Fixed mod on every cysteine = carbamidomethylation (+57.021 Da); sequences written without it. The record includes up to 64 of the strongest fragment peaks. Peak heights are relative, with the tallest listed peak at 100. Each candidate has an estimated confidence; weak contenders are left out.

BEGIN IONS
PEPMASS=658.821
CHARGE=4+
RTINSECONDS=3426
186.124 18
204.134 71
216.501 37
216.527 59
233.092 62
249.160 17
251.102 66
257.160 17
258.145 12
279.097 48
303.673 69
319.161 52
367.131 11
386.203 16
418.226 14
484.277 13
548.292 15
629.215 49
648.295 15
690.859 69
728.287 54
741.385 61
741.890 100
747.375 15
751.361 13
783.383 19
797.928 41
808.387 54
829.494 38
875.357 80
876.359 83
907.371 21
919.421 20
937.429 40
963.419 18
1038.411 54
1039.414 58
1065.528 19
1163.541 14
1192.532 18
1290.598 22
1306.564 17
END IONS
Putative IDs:
#1 MMNHDVFYLTGLDEHGQKIQQK (90%)
Chemical formula: C115H178N32O35S2; Explained intensity: 47%; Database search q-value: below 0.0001; Organism: Streptococcus mutans; Precursor neutral mass: 2631.255 Da; Residues whose order the peaks leave open: M1-D5, G11-D13, E14-H15, G16-K22
Ions assigned:
y7 829.494
y9 2+ 548.292
y12 2+ 690.859
y13 2+ 741.385
y14 2+ 797.928
b5 629.215
b6 728.287
b7 875.357
b8 1038.411
y2-H2O 257.160
y2-NH3 258.145
y3-NH3 386.203
y13 2+ 13C 741.890
b7 13C 876.359
b8 13C 1039.414

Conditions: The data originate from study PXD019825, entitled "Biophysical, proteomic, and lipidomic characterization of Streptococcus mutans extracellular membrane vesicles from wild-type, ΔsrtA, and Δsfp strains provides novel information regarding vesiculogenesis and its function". The origin of the sample is Streptococcus mutans serotype C. Sample details: material: cytoplasmic membrane; medium: Terleckyj defined medium; genotype: wild type. Digestion was done with trypsin. The data come from Q Exactive HF.